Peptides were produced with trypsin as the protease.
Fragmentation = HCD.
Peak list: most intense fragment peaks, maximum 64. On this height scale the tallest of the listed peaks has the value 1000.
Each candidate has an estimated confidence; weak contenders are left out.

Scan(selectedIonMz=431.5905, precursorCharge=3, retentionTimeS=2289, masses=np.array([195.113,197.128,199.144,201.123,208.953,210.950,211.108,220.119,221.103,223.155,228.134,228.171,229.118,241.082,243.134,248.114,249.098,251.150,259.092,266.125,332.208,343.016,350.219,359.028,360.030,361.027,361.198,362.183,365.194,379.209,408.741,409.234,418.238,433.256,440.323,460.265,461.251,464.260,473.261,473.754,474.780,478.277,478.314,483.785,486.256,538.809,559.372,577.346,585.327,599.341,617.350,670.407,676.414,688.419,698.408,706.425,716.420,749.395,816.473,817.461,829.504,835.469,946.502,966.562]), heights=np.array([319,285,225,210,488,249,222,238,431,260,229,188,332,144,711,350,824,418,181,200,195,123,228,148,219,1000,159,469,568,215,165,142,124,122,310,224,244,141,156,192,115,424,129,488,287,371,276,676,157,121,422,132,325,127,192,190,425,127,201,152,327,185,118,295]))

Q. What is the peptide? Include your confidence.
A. VVQHLVKVEEL (prob. 0.99)

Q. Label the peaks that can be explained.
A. 199.144: b_2 | 243.134: y_2-H2O | 350.219: int. HLV | 365.194: int. VQH | 379.209: int. QHL | 440.323: int. LVKV | 464.260: b_4 | 474.780: y_8-H2O^2 | 478.277: int. VQHL | 478.314: int. HLVK | 483.785: y_8^2 | 486.256: int. KVEE | 538.809: y_9-H2O^2 | 577.346: b_5 | 599.341: y_5-H2O | 617.350: y_5 | 676.414: b_6 | 698.408: y_6-H2O | 716.420: y_6 | 829.504: y_7 | 966.562: y_8

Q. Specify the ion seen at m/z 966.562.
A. m/z: 966.562 | Ion: y_8 | Description: the last 8 residues (HLVKVEEL), charge 1+

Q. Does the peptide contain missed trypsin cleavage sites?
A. 1 found, after K7.

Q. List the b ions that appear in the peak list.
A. b2, b4, b5 and b6.

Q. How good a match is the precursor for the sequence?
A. The mass error is -0.2 ppm, as the calculated m/z is 431.5906.